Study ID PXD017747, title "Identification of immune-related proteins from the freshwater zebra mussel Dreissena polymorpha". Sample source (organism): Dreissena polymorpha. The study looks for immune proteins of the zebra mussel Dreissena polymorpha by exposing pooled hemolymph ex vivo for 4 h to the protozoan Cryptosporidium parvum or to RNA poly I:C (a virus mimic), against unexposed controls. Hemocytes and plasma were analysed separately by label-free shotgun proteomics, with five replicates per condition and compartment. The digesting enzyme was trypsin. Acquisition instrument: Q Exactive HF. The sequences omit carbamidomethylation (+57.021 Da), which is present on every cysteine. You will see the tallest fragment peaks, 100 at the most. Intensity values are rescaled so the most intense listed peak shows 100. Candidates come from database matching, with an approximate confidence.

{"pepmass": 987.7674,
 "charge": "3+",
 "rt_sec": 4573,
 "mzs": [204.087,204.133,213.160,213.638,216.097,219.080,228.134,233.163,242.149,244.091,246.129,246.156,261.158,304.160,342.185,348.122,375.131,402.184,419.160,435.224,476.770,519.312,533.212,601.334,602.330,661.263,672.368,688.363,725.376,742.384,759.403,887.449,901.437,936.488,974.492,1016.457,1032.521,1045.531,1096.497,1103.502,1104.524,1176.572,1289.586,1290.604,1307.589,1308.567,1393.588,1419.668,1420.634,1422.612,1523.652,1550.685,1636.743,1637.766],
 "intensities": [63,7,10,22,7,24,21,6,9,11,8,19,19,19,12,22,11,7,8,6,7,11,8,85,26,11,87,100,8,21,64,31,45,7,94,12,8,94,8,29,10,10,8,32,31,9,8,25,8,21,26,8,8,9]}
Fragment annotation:
688.36	y(6)
1045.53	y(10)
974.49	y(9)
601.33	y(5)
759.40	y(7)
1290.60	y(12)
887.45	y(8)
1307.59	y(24) 2+
1419.67	y(13)
219.08	b(2)
348.12	b(3)
742.38	y(7)-NH3
304.16	y(2)
661.26	b(7)
375.13	internal-MEN
1176.57	y(11)
242.15	internal-LQ
1550.69	y(14)
1393.59	b(13)-H2O
419.16	b(4)
533.21	b(6)
402.18	internal-CLQ
216.10	internal-SQ
435.22	y(8)-H2O 2+
Top hit: AM(ox)EAGGQTTFCLQMENMASQASPSIER - very strong, 99%
Modifications: oxidation on M2
Formula: C119H193N35O45S4
Precursor mass error: +1.0 ppm
Intensity explained: 58%
Backbone bonds with an ion: 16 of 26
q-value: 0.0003
Source protein: Uncharacterized protein (DPMN_108185, A0A9D4K8L4)
Residues: 4-30
Neutral mass: 2960.280 Da